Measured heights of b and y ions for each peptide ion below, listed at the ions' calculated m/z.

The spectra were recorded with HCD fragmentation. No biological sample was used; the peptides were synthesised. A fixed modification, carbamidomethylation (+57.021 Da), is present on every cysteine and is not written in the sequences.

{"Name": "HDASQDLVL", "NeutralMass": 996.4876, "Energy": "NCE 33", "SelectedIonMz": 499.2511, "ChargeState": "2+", "ions": [[132.102, 11, "y1"], [231.170, 10, "y2"], [253.093, 9, "b2"], [270.114, 3, "b5^2+"], [324.130, 5, "b3"], [327.628, 8, "b6^2+"], [411.162, 7, "b4"], [539.221, 8, "b5"], [654.248, 100, "b6"], [767.332, 45, "b7"], [866.400, 4, "b8"]]}

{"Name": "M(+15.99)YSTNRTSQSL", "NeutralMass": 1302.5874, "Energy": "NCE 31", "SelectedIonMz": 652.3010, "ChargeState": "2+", "ions": [[132.102, 11, "y1"], [219.134, 30, "y2"], [311.106, 51, "b2"], [398.138, 17, "b3"], [479.208, 9, "b8^2+"], [543.238, 7, "b9^2+"], [586.754, 9, "b10^2+"], [691.373, 6, "y6"], [805.416, 15, "y7"], [870.377, 9, "b7"], [906.464, 40, "y8"], [957.409, 18, "b8"], [993.496, 100, "y9"], [1085.468, 18, "b9"], [1156.559, 18, "y10"]]}

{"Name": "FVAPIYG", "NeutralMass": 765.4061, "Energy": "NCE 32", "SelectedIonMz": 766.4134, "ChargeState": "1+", "ions": [[239.103, 60, "y2"], [247.144, 44, "b2"], [318.181, 21, "b3"], [352.187, 12, "y3"], [415.234, 21, "b4"], [449.239, 100, "y4"], [520.277, 25, "y5"], [528.318, 8, "b5"], [691.381, 2, "b6"]]}

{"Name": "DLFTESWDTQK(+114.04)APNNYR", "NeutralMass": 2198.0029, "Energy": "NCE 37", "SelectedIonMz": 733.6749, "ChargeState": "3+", "ions": [[175.119, 11, "y1"], [229.118, 25, "b2"], [332.164, 5, "y5^2+"], [338.182, 6, "y2"], [376.187, 4, "b3"], [452.225, 6, "y3"], [477.234, 2, "b4"], [566.268, 7, "y4"], [603.305, 1, "y9^2+"], [663.321, 100, "y5"], [734.358, 59, "y6"], [976.496, 23, "y7"], [1104.554, 10, "y8"], [1205.602, 14, "y9"], [1320.629, 12, "y10"], [1506.708, 2, "y11"], [1593.740, 2, "y12"]]}

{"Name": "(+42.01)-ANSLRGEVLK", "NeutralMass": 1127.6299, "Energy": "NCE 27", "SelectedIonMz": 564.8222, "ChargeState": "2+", "ions": [[147.113, 73, "y1"], [228.098, 4, "b2"], [260.197, 43, "y2"], [315.130, 3, "b3"], [359.265, 22, "y3"], [385.693, 7, "b7^2+"], [435.227, 5, "b8^2+"], [451.277, 20, "y8^2+"], [508.298, 16, "y9^2+"], [545.329, 5, "y5"], [584.315, 7, "b5"], [701.430, 3, "y6"], [770.379, 49, "b7"], [814.515, 4, "y7"], [869.448, 84, "b8"], [901.547, 4, "y8"], [982.532, 100, "b9"], [1015.589, 3, "y9"]]}

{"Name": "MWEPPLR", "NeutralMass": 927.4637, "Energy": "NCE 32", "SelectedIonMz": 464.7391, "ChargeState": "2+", "ions": [[175.119, 5, "y1"], [241.658, 6, "y4^2+"], [318.127, 16, "b2"], [385.256, 5, "y3"], [447.170, 2, "b3"], [482.309, 100, "y4"], [611.351, 33, "y5"], [797.430, 17, "y6"]]}